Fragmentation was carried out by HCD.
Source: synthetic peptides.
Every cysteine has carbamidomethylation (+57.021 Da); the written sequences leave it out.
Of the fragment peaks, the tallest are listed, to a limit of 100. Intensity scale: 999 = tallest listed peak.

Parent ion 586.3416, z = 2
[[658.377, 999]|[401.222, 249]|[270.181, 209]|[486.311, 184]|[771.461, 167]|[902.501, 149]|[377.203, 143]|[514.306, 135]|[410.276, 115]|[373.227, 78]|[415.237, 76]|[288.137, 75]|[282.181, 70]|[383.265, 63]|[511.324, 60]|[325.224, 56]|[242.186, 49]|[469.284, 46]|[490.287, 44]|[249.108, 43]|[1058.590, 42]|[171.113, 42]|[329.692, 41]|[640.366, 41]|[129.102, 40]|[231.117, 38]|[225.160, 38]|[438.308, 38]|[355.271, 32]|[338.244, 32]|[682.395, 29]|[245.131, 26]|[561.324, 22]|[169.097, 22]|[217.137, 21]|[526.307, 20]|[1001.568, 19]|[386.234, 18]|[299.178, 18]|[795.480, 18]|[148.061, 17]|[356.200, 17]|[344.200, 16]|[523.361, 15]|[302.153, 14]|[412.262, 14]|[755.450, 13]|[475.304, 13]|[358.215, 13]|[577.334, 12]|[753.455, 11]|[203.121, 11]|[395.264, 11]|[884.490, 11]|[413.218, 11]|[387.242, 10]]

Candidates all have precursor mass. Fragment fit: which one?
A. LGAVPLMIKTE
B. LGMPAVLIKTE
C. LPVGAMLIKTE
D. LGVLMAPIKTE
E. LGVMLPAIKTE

Option E. The matched b and y ions number 9 for A, 11 for B, 7 for C, 15 for D and 18 for E.

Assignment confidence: firm, 99%
Identified fragments:
148.061,y1+
249.108,y2+
377.203,y3+
490.287,y4+
561.324,y5+
658.377,y6+
329.692,y6++
771.461,y7+
386.234,y7++
902.501,y8+
1001.568,y9+
1058.590,y10+
171.113,b2+
270.181,b3+
401.222,b4+
514.306,b5+
682.395,b7+
795.480,b8+
640.366,y6-H2O+
753.455,y7-H2O+
884.490,y8-H2O+
242.186,a3+
373.227,a4+
486.311,a5+
577.334,precursor-H2O++
169.097,internal-PA
203.121,internal-VM-CO
217.137,internal-ML-CO
231.117,internal-VM
245.131,internal-ML
282.181,internal-LPA
288.137,internal-GVM
344.200,internal-VML
395.264,internal-LPAI
410.276,internal-PAIK
413.218,internal-MLPA
511.324,internal-PAIKT